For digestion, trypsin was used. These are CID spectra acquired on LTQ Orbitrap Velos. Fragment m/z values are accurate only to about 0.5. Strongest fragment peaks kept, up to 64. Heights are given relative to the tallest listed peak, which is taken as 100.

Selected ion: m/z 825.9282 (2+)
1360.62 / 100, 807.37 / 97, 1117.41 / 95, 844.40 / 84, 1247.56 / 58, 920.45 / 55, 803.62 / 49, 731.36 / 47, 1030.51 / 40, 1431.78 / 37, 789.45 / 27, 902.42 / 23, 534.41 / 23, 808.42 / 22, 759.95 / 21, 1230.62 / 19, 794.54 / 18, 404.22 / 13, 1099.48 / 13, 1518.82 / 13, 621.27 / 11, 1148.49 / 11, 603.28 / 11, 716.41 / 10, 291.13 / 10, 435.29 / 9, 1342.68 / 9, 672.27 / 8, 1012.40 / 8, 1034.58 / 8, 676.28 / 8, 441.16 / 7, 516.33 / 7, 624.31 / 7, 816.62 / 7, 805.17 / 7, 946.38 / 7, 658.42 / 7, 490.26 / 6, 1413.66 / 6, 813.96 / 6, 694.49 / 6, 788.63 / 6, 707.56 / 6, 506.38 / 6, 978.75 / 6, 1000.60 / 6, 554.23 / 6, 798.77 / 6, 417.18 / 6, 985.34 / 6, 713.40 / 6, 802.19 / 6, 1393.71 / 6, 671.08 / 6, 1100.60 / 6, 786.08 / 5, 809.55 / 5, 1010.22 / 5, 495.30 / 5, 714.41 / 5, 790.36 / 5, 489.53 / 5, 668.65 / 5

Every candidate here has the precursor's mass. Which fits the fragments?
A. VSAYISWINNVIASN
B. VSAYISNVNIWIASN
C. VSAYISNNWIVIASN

Option: A; peptide: VSAYISWINNVIASN. Matched fragment ions of the b and y series: 18 for A, 12 for B and 14 for C.

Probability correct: 99%
Ion assignments: 291.13 is y3 | 404.22 is y4 | 731.36 is y7 | 844.40 is y8 | 1030.51 is y9 | 1117.41 is y10 | 1230.62 is y11 | 1393.71 is y12 | 534.41 is b5 | 621.27 is b6 | 807.37 is b7 | 920.45 is b8 | 1034.58 is b9 | 1148.49 is b10 | 1247.56 is b11 | 1360.62 is b12 | 1431.78 is b13 | 1518.82 is b14 | 713.40 is y7-H2O | 1012.40 is y9-H2O | 1099.48 is y10-H2O | 516.33 is b5-H2O | 603.28 is b6-H2O | 789.45 is b7-H2O | 902.42 is b8-H2O | 1342.68 is b12-H2O | 1413.66 is b13-H2O | 506.38 is a5 | 808.42 is b7 13C